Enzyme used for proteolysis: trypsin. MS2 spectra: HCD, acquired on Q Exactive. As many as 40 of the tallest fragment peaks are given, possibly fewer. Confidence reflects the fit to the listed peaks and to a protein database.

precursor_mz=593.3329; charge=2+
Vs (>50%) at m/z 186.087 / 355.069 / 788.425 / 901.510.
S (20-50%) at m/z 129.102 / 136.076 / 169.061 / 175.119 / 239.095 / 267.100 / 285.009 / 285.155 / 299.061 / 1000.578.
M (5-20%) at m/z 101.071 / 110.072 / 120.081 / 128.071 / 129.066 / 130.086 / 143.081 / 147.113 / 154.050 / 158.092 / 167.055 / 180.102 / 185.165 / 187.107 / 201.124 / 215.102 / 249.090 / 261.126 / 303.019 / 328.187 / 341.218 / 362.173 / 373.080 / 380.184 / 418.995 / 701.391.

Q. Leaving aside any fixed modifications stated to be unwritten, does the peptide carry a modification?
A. No modifications to list.

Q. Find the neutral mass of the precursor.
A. Applying (m/z − 1.00728) × 2 yields 1184.651 Da.

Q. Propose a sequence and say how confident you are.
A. GQVISGQELVR 0.99

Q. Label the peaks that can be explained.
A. [(101.07, "immonium Q"), (158.09, "a_2"), (169.06, "b_2-NH3"), (175.12, "y_1"), (186.09, "b_2"), (201.12, "int IS"), (285.16, "b_3"), (341.22, "int QVI"), (701.39, "y_6"), (788.43, "y_7"), (901.51, "y_8"), (1000.58, "y_9")]

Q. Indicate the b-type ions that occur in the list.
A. b2 and b3.

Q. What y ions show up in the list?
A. y1, y6, y7, y8 and y9.